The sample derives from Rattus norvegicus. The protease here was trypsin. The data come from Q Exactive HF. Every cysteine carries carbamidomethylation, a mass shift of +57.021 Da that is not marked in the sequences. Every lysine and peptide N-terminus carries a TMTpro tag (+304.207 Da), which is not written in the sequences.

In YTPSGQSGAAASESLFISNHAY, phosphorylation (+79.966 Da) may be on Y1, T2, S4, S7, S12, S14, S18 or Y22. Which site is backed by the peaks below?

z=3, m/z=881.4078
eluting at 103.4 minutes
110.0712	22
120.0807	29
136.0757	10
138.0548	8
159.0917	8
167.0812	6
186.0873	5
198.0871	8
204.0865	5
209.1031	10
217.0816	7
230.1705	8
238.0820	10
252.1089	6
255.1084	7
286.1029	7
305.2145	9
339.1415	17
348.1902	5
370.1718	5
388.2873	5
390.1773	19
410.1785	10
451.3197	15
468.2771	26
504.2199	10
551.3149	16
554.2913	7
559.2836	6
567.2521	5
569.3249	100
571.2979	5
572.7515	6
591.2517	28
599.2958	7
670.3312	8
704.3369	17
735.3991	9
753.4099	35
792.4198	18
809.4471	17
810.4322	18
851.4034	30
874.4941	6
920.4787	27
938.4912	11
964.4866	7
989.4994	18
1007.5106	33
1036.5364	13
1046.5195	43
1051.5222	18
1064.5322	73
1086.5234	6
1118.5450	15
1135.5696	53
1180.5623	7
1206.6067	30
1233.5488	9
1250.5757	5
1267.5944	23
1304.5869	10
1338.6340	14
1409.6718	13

The location is S7: YTPSGQS(+79.97)GAAASESLFISNHAY. A fit to b4 at 753.4099, b5 at 810.4322 and b6 at 938.4912 is obtained with S7 and not with S4. S7, not T2, is consistent with b2 at 569.3249, b4 at 753.4099 and b5 at 810.4322. When tested against y11 at 1267.5944, y12 at 1338.6340 and y13 at 1409.6718, the placement at S7 holds and the placement at S12 does not.

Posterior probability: 99%
Peak labels:
390.1773: y3 +HAY
504.2199: y4 +N
591.2517: y5 +S
704.3369: y6 +I
851.4034: y7 +F
964.4866: y8 +L
1051.5222: y9 +S
1180.5623: y10 +E
1267.5944: y11 +S
1338.6340: y12 +A
1409.6718: y13 +A
468.2771: b1 +Y
569.3249: b2 +T
753.4099: b4 +PS
810.4322: b5 +G
938.4912: b6 +Q
1233.5488: b9 +S(+79.97)GA
1304.5869: b10 +A
1250.5757: y11-NH3
551.3149: b2-H2O
735.3991: b4-H2O
792.4198: b5-H2O
920.4787: b6-H2O
1007.5106: b7-H3PO4
1064.5322: b8-H3PO4
1135.5696: b9-H3PO4
1206.6067: b10-H3PO4
186.0873: internal-GQ
209.1031: internal-HA
217.0816: internal-SE
252.1089: internal-NH
339.1415: internal-SNH
348.1902: internal-SLF
370.1718: internal-PSGQ
410.1785: internal-SNHA
110.0712: H immonium
120.0807: F immonium
136.0757: Y immonium
305.2145: intact tag